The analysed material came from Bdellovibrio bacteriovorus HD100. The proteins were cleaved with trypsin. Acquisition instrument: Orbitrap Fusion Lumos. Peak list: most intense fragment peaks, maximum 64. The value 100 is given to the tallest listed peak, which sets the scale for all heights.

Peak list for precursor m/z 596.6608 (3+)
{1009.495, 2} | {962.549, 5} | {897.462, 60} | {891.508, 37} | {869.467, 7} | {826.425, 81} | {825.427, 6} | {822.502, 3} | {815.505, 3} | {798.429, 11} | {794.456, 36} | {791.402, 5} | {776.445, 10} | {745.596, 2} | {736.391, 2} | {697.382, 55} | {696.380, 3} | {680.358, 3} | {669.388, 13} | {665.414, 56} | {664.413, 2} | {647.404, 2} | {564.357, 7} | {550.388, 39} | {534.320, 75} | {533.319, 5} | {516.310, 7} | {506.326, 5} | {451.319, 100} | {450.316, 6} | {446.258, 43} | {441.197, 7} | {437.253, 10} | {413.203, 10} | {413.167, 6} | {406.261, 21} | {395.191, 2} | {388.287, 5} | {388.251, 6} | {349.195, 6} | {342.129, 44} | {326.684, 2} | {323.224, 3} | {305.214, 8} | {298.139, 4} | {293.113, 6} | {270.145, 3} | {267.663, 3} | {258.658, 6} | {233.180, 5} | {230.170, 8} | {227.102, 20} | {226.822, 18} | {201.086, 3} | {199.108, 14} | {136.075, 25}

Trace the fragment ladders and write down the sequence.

A neutral mass of 1786.961 Da follows from the precursor at m/z 596.6608 with charge 3+.

y ladder, read from the C-terminal end, beginning with water plus a proton (19.018):
y1 451.319: +432.301 = K(+304.21)
y2 550.388: +99.069 = V
y3 665.414: +115.026 = D
y4 794.456: +129.042 = E
y5 891.508: +97.052 = P
y6 962.549: +71.041 = A
Last y -> MH+ (whole peptide): 825.42 = residues not identified by this step

In the b series, reading runs from the N-terminus and begins at a proton (1.007):
b1 406.261: +405.254 = T with the terminal +304.21
b2 534.320: +128.059 = Q
b3 697.382: +163.062 = Y
b4 826.425: +129.043 = E
b5 897.462: +71.037 = A

Calculated mass 1786.960 Da; matched peptide (+304.21)-TQYEAPEDVK(+304.21).

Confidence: near certain
Labelled peaks: imm(Y) 136.075, internal-PE-CO 199.108, internal-EA 201.086, internal-PE 227.102, internal-YE 293.113, internal-EAP 298.139, whole tag 305.214, internal-PED 342.129, b(1) 406.261, internal-APED 413.167, y(5)-H2O++ 437.253, internal-PEDV 441.197, y(5)++ 446.258, y(1) 451.319, a(2) 506.326, b(2)-H2O 516.310, b(2) 534.320, y(2) 550.388, y(3)-H2O 647.404, y(3) 665.414, a(3) 669.388, b(3)-NH3 680.358, b(3) 697.382, y(4)-H2O 776.445, y(4) 794.456, a(4) 798.429, b(4) 826.425, a(5) 869.467, y(5) 891.508, b(5) 897.462, y(6) 962.549